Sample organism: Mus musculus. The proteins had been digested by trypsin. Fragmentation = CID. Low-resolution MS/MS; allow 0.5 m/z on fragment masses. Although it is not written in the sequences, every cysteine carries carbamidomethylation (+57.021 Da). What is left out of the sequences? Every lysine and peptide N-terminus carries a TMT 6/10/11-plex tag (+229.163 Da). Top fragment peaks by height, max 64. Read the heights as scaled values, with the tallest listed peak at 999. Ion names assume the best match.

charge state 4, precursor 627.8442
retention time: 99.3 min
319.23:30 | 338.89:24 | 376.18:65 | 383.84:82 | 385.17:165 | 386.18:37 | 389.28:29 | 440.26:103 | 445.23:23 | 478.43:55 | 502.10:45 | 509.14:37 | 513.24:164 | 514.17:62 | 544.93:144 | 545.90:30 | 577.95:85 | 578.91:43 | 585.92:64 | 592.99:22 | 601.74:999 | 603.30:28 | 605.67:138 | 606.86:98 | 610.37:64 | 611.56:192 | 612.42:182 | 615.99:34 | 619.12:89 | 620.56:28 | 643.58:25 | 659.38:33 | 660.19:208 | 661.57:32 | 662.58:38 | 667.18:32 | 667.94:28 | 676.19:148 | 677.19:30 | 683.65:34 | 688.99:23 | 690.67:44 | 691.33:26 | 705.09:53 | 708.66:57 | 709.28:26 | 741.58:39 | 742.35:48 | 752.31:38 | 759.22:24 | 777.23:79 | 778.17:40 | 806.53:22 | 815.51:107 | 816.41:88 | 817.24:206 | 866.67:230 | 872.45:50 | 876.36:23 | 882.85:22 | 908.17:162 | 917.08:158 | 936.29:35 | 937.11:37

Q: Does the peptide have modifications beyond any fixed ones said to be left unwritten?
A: Nope.

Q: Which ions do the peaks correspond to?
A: [(383.84, "b5^2"), (385.17, "y3"), (386.18, "y3 iso1"), (440.26, "b6^2"), (509.14, "b3"), (513.24, "y4"), (514.17, "y4 iso1"), (544.93, "b13^3"), (577.95, "b14^3"), (676.19, "y5"), (677.19, "y5 iso1"), (777.23, "y6"), (778.17, "y6 iso1"), (815.51, "y14^2"), (817.24, "b13^2"), (866.67, "b14^2"), (876.36, "y7"), (908.17, "b15-H2O^2"), (917.08, "b15^2")]

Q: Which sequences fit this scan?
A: HAAQELFGIHVAEVTYQPLR
Chance of being right: 0.99
Other contenders: none

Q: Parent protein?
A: Cytosolic iron-sulfur assembly component 3 (Ciao3, Q7TMW6), residues 326 to 345.

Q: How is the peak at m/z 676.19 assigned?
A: The signal at m/z 676.19 is annotated y5: the last 5 residues (YQPLR), charge 1+.

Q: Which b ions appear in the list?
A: b3, b5, b6, b13, b14 and b15.